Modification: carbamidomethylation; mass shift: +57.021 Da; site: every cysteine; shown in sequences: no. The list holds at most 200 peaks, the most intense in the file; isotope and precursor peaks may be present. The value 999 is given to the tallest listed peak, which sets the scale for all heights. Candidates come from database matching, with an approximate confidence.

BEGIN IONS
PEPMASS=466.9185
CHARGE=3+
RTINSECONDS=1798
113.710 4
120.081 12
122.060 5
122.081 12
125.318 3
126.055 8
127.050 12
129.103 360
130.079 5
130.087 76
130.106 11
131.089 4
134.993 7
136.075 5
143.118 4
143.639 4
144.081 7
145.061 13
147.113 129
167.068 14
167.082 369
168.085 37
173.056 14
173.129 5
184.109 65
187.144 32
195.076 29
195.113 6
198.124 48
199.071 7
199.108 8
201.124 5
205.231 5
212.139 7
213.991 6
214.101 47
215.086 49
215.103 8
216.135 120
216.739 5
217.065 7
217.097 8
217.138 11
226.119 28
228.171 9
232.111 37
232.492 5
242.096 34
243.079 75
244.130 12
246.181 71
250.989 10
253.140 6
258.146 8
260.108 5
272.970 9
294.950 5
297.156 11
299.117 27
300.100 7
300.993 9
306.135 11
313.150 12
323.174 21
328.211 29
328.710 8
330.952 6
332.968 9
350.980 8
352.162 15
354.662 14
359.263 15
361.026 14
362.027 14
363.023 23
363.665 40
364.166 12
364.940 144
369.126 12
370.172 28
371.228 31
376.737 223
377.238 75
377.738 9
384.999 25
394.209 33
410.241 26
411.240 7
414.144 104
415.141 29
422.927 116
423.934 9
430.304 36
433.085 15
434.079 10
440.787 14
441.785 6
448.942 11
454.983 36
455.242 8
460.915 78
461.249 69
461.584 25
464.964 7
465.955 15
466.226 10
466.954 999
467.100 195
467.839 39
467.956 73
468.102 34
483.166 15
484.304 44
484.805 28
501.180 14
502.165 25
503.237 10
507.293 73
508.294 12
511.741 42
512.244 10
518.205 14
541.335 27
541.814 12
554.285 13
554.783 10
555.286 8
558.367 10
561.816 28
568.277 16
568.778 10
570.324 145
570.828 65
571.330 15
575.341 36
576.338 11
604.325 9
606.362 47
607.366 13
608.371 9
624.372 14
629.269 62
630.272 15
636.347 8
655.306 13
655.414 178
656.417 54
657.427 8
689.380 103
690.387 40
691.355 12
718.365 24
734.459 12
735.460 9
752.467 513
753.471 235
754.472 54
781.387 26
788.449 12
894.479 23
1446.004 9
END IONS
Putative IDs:
* QMGDSKPPQAIVK 99%
Modifications: none | Molecular formula: C60H103N17O19S | Calculated monoisotopic mass: 1397.7337 Da | Mass error: -0.0 ppm | Backbone bonds with an ion: 11 of 12 | Taxon: Homo sapiens | Measured neutral mass: 1397.734 Da
Interpreted peaks: y1+ +K (147.11), y2+ +V (246.18), y3+ +I (359.26), y4+ +A (430.30), y5+ +Q (558.37), y6+ +P (655.41), y6++ (328.21), y7+ +P (752.47), y7++ (376.74), y8++ +K (440.79), y9++ +S (484.30), y10++ +D (541.81), y11++ +G (570.32), b2+ +QM (260.11), y1-H2O+ (129.10), y1-NH3+ (130.09), y2-H2O+ (228.17), y5-NH3+ (541.34), y11-NH3++ (561.82), b2-H2O+ (242.10), b2-NH3+ (243.08), b3-H2O+ (299.12), b3-NH3+ (300.10), b4-H2O+ (414.14), b5-H2O+ (501.18), b5-NH3+ (502.17), b6-H2O+ (629.27), b7-H2O++ (363.67), b10-H2O++ (511.74), b11-H2O++ (568.28), a2+ (232.11), precursor-H2O+++ (460.92), GD-CO internal (145.06), GD internal (173.06), PP internal (195.11), PQ-CO internal (198.12), SK internal (216.14), PQ internal (226.12), PQA internal (297.16), PPQ internal (323.17), PPQA internal (394.21), SKPP internal (410.24), PPQAI internal (507.29), PPQAIV internal (606.36), y1-H2O+ iso1 (130.11), y1-NH3+ iso1 (131.09), y6++ iso1 (328.71), b7-H2O++ iso1 (364.17), y7++ iso1 (377.24), y7++ iso2 (377.74), precursor-H2O+++ iso1 (461.25), precursor-H2O+++ iso2 (461.58), y9++ iso1 (484.81), PPQAI internal iso1 (508.29), b10-H2O++ iso1 (512.24), b11-H2O++ iso1 (568.78), y11++ iso1 (570.83), y11++ iso2 (571.33), PPQAIV internal iso1 (607.37), PPQAIV internal iso2 (608.37), b6-H2O+ iso1 (630.27), y6+ iso1 (656.42), y7+ iso1 (753.47), y7+ iso2 (754.47)

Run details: This one is from Homo sapiens. Proteolysis: trypsin. Fragmentation mode: HCD.